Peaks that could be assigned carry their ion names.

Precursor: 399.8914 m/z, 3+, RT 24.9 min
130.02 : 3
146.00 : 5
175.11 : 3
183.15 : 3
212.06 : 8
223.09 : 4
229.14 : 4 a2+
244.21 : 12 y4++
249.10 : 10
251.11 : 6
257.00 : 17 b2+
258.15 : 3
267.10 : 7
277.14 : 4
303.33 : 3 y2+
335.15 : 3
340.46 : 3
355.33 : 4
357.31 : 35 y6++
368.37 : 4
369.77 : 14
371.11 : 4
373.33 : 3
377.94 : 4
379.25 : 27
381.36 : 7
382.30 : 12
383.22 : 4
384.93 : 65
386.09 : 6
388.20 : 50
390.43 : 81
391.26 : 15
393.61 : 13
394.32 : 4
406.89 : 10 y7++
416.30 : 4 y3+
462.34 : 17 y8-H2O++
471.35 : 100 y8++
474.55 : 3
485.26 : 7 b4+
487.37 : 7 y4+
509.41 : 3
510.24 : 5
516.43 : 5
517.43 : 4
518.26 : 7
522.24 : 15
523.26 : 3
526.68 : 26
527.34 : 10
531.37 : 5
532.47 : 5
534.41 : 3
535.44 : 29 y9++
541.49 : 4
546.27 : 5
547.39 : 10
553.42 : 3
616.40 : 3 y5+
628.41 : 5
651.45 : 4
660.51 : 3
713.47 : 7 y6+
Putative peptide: [+57.0215]-AQEVPEAIRK
Match confidence: 85%
Other contenders: something else (prob. 15%)
Modified residues: carbamidomethylation on the N-terminus; Chemical formula: C51H88N16O17; Error: +0.9 ppm; Matched intensity: 34%; Backbone bonds with an ion: 8 of 9; Protein match: Small ribosomal subunit protein uS5 (rpsE, P21467)

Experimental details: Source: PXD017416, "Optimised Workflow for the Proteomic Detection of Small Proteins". Biological source: Bacillus subtilis subsp. subtilis str. 168. Sample details: strain: 168 trp+; material: cells; extract: trypsin digest; method: LTQ Orbitrap Elite, CID. Digest: trypsin. Fragmentation by CID. MS2 resolution: low (0.5 m/z tolerance).